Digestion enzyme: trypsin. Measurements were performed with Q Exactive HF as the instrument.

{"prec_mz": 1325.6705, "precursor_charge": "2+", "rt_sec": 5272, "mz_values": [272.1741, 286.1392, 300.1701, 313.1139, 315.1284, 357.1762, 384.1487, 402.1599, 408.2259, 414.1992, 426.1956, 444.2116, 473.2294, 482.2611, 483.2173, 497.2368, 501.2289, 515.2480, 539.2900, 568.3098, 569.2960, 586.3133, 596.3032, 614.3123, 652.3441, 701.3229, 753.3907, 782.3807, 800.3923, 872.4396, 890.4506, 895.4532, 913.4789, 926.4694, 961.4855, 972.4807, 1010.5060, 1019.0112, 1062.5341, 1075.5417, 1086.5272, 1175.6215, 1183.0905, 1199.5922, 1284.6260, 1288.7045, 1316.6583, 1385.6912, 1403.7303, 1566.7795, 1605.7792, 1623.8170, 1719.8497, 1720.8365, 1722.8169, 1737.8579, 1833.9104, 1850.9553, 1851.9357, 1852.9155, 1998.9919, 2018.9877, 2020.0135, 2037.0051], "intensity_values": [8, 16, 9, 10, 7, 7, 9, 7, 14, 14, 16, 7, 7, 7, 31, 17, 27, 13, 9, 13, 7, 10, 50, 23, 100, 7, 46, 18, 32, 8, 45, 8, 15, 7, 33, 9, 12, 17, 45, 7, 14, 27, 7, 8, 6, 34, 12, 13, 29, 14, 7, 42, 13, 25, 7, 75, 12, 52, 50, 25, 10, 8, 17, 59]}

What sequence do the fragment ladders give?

Since the precursor at m/z 1325.6705 has charge 2+, its neutral mass is 2649.326 Da.

In the y series, reading runs from the C-terminus and begins at water plus a proton (19.018):
y ion 408.2259: +389.2081 = a stretch that the mass alone does not identify
y ion 652.3441: +244.1182 = a gap, perhaps F + P, or L/I + M
y ion 753.3907: +101.0466 = T
y ion 890.4506: +137.0599 = H
y ion 961.4855: +71.0349 = A
y ion 1062.5341: +101.0486 = T
y ion 1175.6215: +113.0874 = L/I
y ion 1288.7045: +113.0830 = L/I
y ion 1403.7303: +115.0258 = D
y ion 1566.7795: +163.0492 = Y
y ion 1623.8170: +57.0375 = G
y ion 1737.8579: +114.0409 = N
y ion 1850.9553: +113.0974 = L/I
Gap between the last y ion and the whole peptide (MH+): 799.38 = a stretch that the mass alone does not identify

b ions, from the N-terminus, starting at a proton (1.007):
b ion 286.1392: +285.1319 = a gap, perhaps E + R, or V + W
b ion 357.1762: +71.0370 = A
b ion 414.1992: +57.0230 = G
b ion 501.2289: +87.0297 = S
b ion 614.3123: +113.0834 = L/I
b ion 800.3923: +186.0800 = W
b ion 913.4789: +113.0866 = L/I
b ion 1998.9919: +1085.5130 = a stretch that the mass alone does not identify

These singly charged ions give only part of the sequence: [285.1319]AGSLWLNGYDLLTAHT[244.1182][389.2081]. Leu and Ile weigh the same, so both are written L.

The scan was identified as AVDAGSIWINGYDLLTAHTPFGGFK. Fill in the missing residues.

285.1319 Da is AVD, whose residues add up to 285.132.
244.1182 Da is PF, whose residues add up to 244.121.
389.2081 Da is GGFK, whose residues add up to 389.206.
Its calculated mass is 2649.323 Da, and the precursor gives 2649.326.

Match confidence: secure
Labelled peaks: 272.17 (internal IW-CO) | 286.14 (b3) | 300.17 (internal IW) | 357.18 (b4) | 408.23 (y4) | 414.20 (b5) | 483.22 (b6-H2O) | 501.23 (b6) | 596.30 (b7-H2O) | 614.31 (b7) | 652.34 (y6) | 753.39 (y7) | 782.38 (b8-H2O) | 800.39 (b8) | 872.44 (y8-H2O) | 890.45 (y8) | 913.48 (b9) | 961.49 (y9) | 1019.01 (y18++) | 1062.53 (y10) | 1175.62 (y11) | 1183.09 (y22++) | 1288.70 (y12) | 1316.66 (precursor-H2O++) | 1403.73 (y13) | 1566.78 (y14) | 1623.82 (y15) | 1719.85 (y16-H2O) | 1720.84 (y16-NH3) | 1737.86 (y16) | 1833.91 (y17-NH3) | 1850.96 (y17) | 1998.99 (b19) | 2018.99 (y18-H2O) | 2020.01 (y18-NH3) | 2037.01 (y18)